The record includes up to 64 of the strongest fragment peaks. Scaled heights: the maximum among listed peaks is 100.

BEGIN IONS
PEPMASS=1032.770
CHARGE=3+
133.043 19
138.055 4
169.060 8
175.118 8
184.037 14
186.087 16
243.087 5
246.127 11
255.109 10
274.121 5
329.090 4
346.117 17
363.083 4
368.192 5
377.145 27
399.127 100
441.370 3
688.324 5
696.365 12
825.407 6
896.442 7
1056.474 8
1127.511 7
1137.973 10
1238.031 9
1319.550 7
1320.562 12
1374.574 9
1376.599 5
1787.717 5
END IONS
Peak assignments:
* 175.118 = y1
* 696.365 = y6
* 825.407 = y7
* 896.442 = y8
* 1056.474 = y9
* 1127.511 = y10
* 1374.574 = y12
* 1787.717 = y16
* 1137.973 = y20^2+
* 1238.031 = y22^2+
* 1319.550 = y23^2+
* 186.087 = b2
* 346.117 = b3
* 169.060 = b2-NH3
* 329.090 = b3-NH3
* 133.043 = Imm-C(cam)
Top hit: GQC(cam)LYSLSERDPNSDSC(cam)AC(cam)AEGYTLSR (prob. 0.99)
Modified residues: carbamidomethylation on C3, carbamidomethylation on C17 and carbamidomethylation on C19
Formula: C124H194N38O49S3
Calculated mass: 3095.3019 Da
Explained intensity: 42%
Bonds covered: 13 of 26
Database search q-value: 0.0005
Protein's organism: Rattus norvegicus
Residues the ladder does not order: G1-Q2, S6-L7, S8-D11, P12-D15, S16-C17, G22-S26

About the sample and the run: Sample: Rattus norvegicus. Recorded for this sample: method: nanoLC-MS/MS, data-dependent acquisition, label-free. Peptides were produced with trypsin as the protease.